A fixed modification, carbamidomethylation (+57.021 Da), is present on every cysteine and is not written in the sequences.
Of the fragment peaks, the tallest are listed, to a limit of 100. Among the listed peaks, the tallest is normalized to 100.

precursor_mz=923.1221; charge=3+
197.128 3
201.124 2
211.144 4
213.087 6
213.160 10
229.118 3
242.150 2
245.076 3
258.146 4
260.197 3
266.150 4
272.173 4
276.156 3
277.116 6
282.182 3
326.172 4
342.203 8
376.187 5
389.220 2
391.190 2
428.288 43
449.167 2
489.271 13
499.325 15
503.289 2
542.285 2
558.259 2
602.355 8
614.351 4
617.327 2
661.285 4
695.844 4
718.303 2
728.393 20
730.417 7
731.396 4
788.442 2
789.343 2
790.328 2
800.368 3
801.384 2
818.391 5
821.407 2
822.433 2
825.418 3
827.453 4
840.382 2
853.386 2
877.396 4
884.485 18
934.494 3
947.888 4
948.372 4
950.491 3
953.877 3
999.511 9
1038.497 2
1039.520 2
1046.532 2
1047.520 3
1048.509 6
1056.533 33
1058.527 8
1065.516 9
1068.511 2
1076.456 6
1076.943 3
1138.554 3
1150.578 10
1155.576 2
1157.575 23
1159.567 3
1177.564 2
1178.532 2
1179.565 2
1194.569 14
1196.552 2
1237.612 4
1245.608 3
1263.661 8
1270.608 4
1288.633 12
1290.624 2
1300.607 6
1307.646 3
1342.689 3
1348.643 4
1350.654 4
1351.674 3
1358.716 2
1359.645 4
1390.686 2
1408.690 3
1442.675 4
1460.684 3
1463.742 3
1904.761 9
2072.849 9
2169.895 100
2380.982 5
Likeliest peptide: IVEFLQGYDEITAMTGDGVNDAPALK
Reliability: confident, 99%
Modifications: none; Chemical formula: C122H191N29O42S; Theoretical neutral mass: 2766.3422 Da; Explained intensity: 49%; Backbone bonds with an ion: 21 of 25; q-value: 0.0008; Precursor neutral mass: 2766.344 Da
Marked peaks: 260.197 = y2, 428.288 = y4, 499.325 = y5, 614.351 = y6, 728.393 = y7, 827.453 = y8, 884.485 = y9, 999.511 = y10, 1056.533 = y11, 1157.575 = y12, 1288.633 = y13, 1359.645 = y14, 213.160 = b2, 342.203 = b3, 489.271 = b4, 602.355 = b5, 730.417 = b6, 950.491 = b8, 1065.516 = b9, 1194.569 = b10, 1307.646 = b11, 1408.690 = b12, 1270.608 = y13-H2O, 1047.520 = b9-H2O, 1048.509 = b9-NH3, 1290.624 = b11-NH3, 1390.686 = b12-H2O, 201.124 = internal VE-CO, 229.118 = internal VE, 242.150 = internal LQ, 245.076 = internal DE, 277.116 = internal EF, 282.182 = internal PAL, 376.187 = internal VEF, 389.220 = internal FLQ

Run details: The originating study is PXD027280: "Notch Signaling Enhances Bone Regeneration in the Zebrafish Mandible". Material from Danio rerio was analysed. Conditions of this sample: material: regenerating mandible tissue. Protease used: trypsin. These spectra were measured on Q Exactive HF. Fragment peaks have been charge-reduced to 1+ wherever their charge could be determined.